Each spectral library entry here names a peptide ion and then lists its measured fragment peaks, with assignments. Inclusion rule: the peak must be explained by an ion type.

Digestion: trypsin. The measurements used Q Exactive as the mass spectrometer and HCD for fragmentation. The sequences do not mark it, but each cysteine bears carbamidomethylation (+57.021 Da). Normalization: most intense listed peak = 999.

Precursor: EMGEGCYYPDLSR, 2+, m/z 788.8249
-----
136.076=392 "immonium Y",
175.119=140 "y1",
185.092=296 "internal PD-CO",
187.071=420 "internal GE",
213.087=71 "internal PD",
218.059=88 "internal GC",
233.095=254 "a2",
243.080=209 "b2-H2O",
244.093=259 "internal GEG",
262.151=112 "y2",
300.101=79 "b3-H2O",
318.111=63 "b3",
326.171=83 "internal PDL",
375.235=450 "y3",
381.122=57 "internal GCY",
429.143=75 "b4-H2O",
486.165=65 "b5-H2O",
490.262=67 "y4",
570.287=73 "y5-NH3",
587.314=999 "y5",
750.377=391 "y6",
913.440=350 "y7",
1073.470=126 "y8",
1130.493=372 "y9",
1316.559=154 "y11"
-----
Estimated probability: 99%

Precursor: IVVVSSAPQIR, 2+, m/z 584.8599
-----
84.045=63 "immonium Q-NH3",
86.097=999 "immonium L/I",
101.071=42 "immonium Q",
158.092=49 "y1-NH3",
159.076=99 "internal SA",
171.149=180 "internal VV-CO",
175.119=162 "y1",
185.165=433 "a2",
187.107=29 "internal VS",
199.144=100 "internal VV",
213.160=574 "b2",
226.119=89 "internal PQ",
288.203=99 "y2",
312.228=150 "b3",
496.288=38 "y4-NH3",
513.314=93 "y4",
671.384=101 "y6",
758.414=298 "y7",
857.483=176 "y8",
956.552=142 "y9"
-----
Estimated probability: 99%